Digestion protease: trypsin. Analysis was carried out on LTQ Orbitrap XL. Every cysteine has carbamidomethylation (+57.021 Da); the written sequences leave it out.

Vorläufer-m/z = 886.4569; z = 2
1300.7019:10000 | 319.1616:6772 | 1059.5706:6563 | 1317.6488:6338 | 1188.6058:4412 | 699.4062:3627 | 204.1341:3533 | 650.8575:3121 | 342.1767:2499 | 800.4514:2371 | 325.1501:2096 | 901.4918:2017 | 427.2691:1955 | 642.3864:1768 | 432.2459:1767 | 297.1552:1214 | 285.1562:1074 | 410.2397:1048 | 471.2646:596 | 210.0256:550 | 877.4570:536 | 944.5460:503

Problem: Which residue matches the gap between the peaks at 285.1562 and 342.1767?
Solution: Measured gap 57.0205 versus residue mass 57.0215: a match to glycine (G).

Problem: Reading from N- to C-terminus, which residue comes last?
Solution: Lysine, i.e. K.

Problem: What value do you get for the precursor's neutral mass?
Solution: 1770.899 Da. Working: subtract the proton mass 1.00728 from the m/z, then multiply by 2.

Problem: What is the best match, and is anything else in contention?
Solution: IGNGLEEGTTTGPLIDGK (99%)

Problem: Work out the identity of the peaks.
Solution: [(204.1341, "y_2"), (285.1562, "b_3"), (319.1616, "y_3"), (325.1501, "b_4-NH3"), (342.1767, "b_4"), (432.2459, "y_4"), (642.3864, "y_6"), (699.4062, "y_7"), (800.4514, "y_8"), (877.4570, "prec-H2O++"), (901.4918, "y_9"), (1059.5706, "y_11"), (1188.6058, "y_12"), (1317.6488, "y_13")]

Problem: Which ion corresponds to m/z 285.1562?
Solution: mz=285.1562; ion=b_3; description=the first 3 residues (IGN), charge 1+